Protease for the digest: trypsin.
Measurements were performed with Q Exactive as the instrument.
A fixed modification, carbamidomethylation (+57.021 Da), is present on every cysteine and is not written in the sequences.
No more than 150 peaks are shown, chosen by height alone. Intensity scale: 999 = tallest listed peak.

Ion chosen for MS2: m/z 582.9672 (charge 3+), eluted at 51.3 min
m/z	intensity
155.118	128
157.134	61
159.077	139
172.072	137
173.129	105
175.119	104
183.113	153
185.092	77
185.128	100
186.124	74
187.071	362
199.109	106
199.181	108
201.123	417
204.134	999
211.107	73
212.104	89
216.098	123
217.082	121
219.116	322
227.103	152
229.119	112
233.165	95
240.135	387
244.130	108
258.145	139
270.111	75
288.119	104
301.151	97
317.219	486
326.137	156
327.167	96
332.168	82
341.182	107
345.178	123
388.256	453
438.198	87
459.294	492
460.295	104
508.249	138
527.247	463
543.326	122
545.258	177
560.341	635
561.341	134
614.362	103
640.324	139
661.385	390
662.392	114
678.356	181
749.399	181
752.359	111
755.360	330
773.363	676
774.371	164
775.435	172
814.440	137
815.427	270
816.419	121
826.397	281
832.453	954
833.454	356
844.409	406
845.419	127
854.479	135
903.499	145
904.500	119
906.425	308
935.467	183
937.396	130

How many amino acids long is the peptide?
Peptide length = 18 residues.

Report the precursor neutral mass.
It is 1745.880 Da, since (m/z − 1.00728) × 3 gives that value.

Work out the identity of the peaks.
- 204.134: y2 +GK
- 317.219: y3 +I
- 388.256: y4 +A
- 459.294: y5 +A
- 560.341: y6 +T
- 661.385: y7 +T
- 775.435: y8 +N
- 832.453: y9 +G
- 258.145: b2 +EK
- 545.258: b5 +TDA
- 773.363: b7 +LD
- 844.409: b8 +A
- 186.124: y2-H2O
- 814.440: y9-H2O
- 815.427: y9-NH3
- 240.135: b2-H2O
- 341.182: b3-H2O
- 527.247: b5-H2O
- 755.360: b7-H2O
- 826.397: b8-H2O
- 157.134: int(AL-CO)
- 159.077: int(DA-CO)
- 172.072: int(GN)
- 185.128: int(AL)
- 187.071: int(DA)
- 201.123: int(LD-CO)
- 216.098: int(NT)
- 217.082: int(TD)
- 229.119: int(LD)
- 244.130: int(TAA)
- 270.111: int(TDA-H2O)
- 288.119: int(TDA)
- 327.167: int(KTD-H2O)
- 345.178: int(KTD)
- 460.295: y5 M+1
- 561.341: y6 M+1
- 662.392: y7 M+1
- 774.371: b7 M+1
- 833.454: y9 M+1
- 845.419: b8 M+1

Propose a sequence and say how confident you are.
EKTDALDAAGNTTAAIGK
Match probability: 99%

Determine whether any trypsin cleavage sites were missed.
missed=1; after K2.

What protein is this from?
H(+)-exporting diphosphatase (PHATR_21183, B5Y460, Phaeodactylum tricornutum), residues 498 to 515 (shared; other genes: 1).